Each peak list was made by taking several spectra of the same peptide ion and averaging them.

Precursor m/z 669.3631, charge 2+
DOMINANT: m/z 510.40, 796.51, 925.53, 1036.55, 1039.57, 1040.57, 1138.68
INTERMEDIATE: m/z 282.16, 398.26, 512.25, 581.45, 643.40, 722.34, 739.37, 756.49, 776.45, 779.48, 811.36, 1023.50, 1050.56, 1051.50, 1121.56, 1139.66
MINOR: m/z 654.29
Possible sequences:
  QAVNENTALL[Label:13C(6)]MK (high, 99%)
PTMs: a heavy SILAC label on L10; Molecular formula: C50[13C]6H98N16O19S; Calculated monoisotopic mass: 1336.7116 Da; From protein: L-seryl-tRNA(Sec) selenium transferase (selA, P0A821); Order not shown by the fragments: Q1-A2, N6-T7, L9-K12
Peak labels: 510.40 is y4, 581.45 is y5, 796.51 is y7, 925.53 is y8, 1039.57 is y9, 1138.68 is y10, 779.48 is y7-NH3, 1121.56 is y10-NH3, 282.16 is b3-NH3, 739.37 is b7-H2O, 811.36 is b8-NH3, 1040.57 is y9 isotope, 1139.66 is y10 isotope

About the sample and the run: This one is from Escherichia coli. The peptide ions were fragmented by HCD. The fragment scans are low resolution (about ±0.5 m/z).